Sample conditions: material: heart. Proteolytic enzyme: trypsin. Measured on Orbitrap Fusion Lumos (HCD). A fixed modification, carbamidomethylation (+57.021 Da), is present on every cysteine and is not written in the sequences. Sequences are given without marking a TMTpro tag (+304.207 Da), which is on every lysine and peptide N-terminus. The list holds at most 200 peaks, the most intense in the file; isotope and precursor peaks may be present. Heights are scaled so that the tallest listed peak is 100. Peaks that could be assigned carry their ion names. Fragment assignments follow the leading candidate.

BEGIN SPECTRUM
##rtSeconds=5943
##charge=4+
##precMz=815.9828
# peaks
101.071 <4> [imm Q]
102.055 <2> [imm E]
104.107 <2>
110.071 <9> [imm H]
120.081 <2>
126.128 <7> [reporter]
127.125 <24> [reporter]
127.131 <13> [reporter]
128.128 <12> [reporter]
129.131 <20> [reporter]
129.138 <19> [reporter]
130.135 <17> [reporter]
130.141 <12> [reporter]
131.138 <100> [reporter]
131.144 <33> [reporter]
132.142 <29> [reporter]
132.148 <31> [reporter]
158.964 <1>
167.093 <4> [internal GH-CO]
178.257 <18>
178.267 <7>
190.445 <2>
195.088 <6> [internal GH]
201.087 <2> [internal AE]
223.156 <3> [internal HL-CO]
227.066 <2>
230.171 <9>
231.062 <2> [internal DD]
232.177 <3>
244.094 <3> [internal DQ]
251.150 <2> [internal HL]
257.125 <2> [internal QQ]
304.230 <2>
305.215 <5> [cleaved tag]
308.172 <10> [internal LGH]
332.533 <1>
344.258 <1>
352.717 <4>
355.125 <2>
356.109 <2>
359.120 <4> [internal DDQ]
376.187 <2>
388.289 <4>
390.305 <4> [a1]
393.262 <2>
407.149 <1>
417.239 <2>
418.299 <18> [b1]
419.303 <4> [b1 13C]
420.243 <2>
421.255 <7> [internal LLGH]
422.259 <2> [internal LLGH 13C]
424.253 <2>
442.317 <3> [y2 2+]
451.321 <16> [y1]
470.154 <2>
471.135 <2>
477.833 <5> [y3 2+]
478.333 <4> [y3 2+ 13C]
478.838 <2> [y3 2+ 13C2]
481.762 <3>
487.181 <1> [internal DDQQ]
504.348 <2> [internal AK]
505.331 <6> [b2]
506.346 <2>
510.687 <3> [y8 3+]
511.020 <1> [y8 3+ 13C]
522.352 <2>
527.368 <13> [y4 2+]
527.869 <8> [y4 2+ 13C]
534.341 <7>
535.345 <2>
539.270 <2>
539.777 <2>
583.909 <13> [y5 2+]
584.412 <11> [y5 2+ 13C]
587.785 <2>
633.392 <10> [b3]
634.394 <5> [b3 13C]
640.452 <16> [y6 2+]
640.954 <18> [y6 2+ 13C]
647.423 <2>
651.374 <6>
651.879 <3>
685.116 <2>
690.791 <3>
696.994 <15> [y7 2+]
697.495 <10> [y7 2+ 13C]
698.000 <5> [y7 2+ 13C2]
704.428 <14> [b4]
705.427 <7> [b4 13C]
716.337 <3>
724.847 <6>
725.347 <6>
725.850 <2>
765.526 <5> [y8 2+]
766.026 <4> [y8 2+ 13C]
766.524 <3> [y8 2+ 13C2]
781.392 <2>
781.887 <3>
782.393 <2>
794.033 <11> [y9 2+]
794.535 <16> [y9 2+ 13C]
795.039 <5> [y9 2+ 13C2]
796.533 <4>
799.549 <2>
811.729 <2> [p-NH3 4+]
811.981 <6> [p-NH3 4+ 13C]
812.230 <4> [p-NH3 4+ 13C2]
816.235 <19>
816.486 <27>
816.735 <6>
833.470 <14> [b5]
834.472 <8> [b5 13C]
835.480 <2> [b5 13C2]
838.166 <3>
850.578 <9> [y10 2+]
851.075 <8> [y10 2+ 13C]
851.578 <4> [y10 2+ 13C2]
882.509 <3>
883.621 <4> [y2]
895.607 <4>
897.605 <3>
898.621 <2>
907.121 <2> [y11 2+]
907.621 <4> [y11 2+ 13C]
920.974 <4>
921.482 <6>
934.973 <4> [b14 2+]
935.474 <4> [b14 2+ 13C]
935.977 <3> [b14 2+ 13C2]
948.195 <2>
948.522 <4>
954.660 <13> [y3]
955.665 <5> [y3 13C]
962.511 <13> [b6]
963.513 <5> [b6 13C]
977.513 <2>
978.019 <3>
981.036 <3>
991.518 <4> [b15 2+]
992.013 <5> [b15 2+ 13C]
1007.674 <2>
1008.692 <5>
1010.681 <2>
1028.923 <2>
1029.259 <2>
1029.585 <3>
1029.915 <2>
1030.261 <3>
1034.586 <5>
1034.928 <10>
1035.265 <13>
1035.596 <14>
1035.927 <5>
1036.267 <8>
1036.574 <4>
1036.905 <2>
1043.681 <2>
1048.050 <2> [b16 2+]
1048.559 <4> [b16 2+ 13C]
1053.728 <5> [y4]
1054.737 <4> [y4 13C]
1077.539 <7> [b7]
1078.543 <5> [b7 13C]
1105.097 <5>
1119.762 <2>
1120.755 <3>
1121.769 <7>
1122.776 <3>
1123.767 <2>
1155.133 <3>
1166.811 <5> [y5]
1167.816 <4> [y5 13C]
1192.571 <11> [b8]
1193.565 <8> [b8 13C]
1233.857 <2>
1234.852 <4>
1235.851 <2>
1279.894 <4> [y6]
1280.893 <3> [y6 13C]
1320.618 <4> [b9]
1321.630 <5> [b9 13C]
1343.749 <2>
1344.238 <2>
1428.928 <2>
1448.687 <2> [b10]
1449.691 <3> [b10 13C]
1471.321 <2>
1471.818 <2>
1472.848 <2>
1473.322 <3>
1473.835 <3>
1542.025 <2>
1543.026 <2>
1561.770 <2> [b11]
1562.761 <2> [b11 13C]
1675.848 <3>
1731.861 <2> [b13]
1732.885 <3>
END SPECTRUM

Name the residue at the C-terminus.
Lysine, i.e. K.

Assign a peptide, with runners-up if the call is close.
- ISQAEEDDQQLLGHLLLVAKK 99%

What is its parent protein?
Adenosine 5'-monophosphoramidase HINT2 (Hint2, Q9D0S9), residues 100 to 120.

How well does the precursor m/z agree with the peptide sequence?
The deviation from the calculated m/z of 815.9813 is +1.8 ppm.